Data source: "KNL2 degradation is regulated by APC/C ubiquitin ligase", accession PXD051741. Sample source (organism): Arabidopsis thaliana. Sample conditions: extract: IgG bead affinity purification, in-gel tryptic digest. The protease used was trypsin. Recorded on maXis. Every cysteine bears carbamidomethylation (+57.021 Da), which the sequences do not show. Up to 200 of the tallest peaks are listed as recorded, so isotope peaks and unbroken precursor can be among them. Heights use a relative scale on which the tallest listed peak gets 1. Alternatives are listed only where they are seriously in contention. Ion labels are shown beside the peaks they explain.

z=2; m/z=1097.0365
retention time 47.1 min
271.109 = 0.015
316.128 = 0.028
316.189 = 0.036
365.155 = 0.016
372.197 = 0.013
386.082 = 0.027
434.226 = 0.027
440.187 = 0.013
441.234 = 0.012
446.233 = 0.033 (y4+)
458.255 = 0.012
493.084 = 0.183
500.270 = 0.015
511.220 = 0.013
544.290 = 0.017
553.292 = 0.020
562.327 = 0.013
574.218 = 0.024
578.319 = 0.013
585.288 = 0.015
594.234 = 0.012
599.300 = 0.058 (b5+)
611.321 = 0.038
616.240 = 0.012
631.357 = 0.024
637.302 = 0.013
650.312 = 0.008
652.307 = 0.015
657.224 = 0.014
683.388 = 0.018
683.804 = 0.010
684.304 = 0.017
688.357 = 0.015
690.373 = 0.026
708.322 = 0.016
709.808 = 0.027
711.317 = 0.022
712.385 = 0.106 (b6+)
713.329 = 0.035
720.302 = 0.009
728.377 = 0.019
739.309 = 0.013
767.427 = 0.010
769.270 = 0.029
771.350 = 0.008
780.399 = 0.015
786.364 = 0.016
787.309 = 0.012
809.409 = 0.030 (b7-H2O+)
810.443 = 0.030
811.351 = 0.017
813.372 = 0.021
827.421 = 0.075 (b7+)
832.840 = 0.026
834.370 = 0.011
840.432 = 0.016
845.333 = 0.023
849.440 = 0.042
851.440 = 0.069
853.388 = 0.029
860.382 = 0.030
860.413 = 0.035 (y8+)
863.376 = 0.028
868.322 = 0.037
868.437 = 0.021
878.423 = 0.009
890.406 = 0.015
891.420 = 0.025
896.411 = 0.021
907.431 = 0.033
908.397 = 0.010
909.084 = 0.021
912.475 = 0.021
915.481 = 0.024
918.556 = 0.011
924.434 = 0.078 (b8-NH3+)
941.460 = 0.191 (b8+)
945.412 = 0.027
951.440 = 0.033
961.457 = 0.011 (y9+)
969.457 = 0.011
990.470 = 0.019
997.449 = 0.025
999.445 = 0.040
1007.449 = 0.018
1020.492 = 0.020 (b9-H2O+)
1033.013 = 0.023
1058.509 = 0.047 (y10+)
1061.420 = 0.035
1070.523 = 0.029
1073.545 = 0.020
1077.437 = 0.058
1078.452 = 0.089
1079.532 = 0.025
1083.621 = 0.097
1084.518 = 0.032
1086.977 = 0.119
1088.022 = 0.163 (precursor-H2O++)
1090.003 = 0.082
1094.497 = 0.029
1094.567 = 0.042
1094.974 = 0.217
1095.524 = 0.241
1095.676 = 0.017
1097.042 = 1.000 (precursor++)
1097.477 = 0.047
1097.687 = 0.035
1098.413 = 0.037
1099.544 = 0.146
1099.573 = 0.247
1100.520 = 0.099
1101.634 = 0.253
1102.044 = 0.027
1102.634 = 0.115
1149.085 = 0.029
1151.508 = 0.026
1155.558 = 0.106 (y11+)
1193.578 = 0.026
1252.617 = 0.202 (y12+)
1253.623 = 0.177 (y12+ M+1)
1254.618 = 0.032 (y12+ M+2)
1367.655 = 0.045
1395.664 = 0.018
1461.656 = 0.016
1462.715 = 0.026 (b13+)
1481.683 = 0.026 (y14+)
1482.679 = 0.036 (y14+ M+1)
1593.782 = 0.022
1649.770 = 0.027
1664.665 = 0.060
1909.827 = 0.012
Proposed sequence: LEQDLIDNPPPTEADVEAAR (fairly high, 90%)
Mods: none
Mass error: -0.6 ppm
Intensity explained: 37%
Bond coverage: 10 of 19
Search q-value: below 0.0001
Observed mass: 2192.058 Da